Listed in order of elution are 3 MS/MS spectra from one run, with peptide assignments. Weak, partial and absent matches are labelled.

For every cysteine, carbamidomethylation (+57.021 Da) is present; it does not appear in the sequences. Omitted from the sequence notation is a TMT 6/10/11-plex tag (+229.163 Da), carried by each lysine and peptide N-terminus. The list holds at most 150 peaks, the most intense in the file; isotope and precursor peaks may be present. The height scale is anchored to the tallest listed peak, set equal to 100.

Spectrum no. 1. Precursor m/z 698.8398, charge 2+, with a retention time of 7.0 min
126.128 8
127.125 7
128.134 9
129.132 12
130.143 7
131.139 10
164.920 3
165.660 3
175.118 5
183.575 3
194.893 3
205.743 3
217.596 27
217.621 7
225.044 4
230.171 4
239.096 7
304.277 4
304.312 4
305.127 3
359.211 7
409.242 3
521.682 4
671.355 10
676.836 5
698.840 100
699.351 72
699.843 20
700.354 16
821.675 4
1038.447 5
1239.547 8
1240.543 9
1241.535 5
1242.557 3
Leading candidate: no confident match

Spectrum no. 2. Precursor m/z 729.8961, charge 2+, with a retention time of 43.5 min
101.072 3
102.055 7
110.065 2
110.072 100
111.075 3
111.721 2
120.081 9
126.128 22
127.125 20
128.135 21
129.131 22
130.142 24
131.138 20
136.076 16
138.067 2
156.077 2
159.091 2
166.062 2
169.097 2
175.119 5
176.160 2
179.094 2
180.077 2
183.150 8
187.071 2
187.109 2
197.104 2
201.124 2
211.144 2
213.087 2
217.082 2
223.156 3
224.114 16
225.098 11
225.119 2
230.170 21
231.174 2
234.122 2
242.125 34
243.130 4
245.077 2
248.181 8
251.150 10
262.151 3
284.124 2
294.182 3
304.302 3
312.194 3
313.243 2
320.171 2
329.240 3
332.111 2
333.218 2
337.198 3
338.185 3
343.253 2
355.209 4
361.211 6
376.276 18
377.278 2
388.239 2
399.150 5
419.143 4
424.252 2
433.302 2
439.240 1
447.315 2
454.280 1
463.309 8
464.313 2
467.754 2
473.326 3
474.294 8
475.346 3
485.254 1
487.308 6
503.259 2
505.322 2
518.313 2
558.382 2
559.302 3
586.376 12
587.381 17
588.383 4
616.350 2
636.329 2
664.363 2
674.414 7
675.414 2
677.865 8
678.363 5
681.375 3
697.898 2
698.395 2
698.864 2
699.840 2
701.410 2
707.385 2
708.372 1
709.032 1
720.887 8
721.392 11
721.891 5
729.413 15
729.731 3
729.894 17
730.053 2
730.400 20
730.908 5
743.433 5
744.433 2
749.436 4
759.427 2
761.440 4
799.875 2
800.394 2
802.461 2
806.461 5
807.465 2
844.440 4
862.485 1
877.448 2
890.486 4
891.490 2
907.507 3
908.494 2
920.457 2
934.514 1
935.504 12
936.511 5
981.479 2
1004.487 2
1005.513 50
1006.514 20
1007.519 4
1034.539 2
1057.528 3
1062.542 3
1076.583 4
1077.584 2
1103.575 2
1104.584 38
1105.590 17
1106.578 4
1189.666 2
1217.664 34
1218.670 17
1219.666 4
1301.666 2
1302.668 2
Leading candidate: not identified

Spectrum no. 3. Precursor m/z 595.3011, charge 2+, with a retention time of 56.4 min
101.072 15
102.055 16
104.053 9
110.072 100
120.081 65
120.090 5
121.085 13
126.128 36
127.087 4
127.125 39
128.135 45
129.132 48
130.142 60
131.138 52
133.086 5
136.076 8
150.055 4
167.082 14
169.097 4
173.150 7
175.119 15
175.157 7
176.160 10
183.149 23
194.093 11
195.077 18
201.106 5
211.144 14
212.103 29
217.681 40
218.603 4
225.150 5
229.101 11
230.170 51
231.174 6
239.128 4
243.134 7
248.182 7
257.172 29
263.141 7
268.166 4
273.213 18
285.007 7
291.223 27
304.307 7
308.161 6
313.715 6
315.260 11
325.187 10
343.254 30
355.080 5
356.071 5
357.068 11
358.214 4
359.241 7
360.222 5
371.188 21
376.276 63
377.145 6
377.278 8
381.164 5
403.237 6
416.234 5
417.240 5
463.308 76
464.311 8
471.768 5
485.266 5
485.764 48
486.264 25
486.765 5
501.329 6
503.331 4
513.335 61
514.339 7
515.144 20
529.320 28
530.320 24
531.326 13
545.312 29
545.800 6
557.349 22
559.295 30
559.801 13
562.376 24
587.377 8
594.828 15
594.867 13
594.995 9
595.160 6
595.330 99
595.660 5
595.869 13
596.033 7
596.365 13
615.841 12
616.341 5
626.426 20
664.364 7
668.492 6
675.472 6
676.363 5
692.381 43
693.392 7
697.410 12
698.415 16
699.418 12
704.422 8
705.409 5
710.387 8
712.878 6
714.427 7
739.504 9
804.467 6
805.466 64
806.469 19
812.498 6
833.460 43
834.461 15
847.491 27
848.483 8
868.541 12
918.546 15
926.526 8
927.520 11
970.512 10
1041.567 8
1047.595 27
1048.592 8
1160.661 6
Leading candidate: unassigned

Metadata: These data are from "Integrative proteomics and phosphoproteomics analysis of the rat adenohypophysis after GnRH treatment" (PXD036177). The sample was taken from Rattus norvegicus. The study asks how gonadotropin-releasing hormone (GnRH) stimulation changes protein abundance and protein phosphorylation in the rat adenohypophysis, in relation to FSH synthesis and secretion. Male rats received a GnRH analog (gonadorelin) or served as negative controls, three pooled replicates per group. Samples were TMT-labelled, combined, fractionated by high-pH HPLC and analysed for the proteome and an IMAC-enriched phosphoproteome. Conditions of this sample: material: adenohypophysis; multiplexed conditions: negative control and GnRH (gonadorelin) treated. Peptides were generated by digestion with trypsin. Fragmentation was carried out by HCD, with Q Exactive HF as the instrument.